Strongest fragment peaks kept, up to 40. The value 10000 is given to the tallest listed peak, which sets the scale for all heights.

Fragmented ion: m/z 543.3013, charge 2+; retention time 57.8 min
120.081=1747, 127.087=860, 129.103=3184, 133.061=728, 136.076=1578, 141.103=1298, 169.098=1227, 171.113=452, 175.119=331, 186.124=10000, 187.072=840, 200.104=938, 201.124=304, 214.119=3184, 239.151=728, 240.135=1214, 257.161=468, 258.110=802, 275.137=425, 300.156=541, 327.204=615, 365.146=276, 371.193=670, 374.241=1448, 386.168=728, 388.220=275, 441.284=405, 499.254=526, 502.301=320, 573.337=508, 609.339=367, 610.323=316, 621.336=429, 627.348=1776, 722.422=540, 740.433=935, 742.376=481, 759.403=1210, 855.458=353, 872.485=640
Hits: {"NVLGEAQKLN": "99%"}
Mods: none | Calculated monoisotopic mass: 1084.5877 Da | Explained intensity: 58% | Bonds covered: 6 of 9 | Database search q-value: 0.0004 | Protein match: Immunoglobulin G-binding protein A (spa, P38507) | Residues: 77-86 | Measured neutral mass: 1084.588 Da | Order taken from the database: N1-V2, G4-E5, K8-L9
Fragment matches:
120.081=1747 (none), 127.087=860 (none), 129.103=3184 (none), 133.061=728 (y1), 136.076=1578 (none), 141.103=1298 (none), 169.098=1227 (none), 171.113=452 (internal LG), 175.119=331 (none), 186.124=10000 (a2), 187.072=840 (internal GE), 200.104=938 (internal AQ), 201.124=304 (none), 214.119=3184 (b2), 239.151=728 (none), 240.135=1214 (none), 257.161=468 (internal QK), 258.110=802 (internal GEA), 275.137=425 (none), 300.156=541 (internal LGE), 327.204=615 (b3), 365.146=276 (none), 371.193=670 (internal LGEA), 374.241=1448 (y3), 386.168=728 (internal GEAQ), 388.220=275 (none), 441.284=405 (internal AQKL), 499.254=526 (none), 502.301=320 (y4), 573.337=508 (y5), 609.339=367 (none), 610.323=316 (none), 621.336=429 (none), 627.348=1776 (none), 722.422=540 (none), 740.433=935 (none), 742.376=481 (y7-NH3), 759.403=1210 (y7), 855.458=353 (y8-NH3), 872.485=640 (y8)

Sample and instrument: Sample source (organism): Homo sapiens. The sample: material: lung tumor tissue; clinical group: non-small cell lung carcinoma; extract: MHC class I immunoprecipitation (W6/32), eluted peptides. Data were acquired on peptides that had not been treated with a protease. Measured on orbitrap.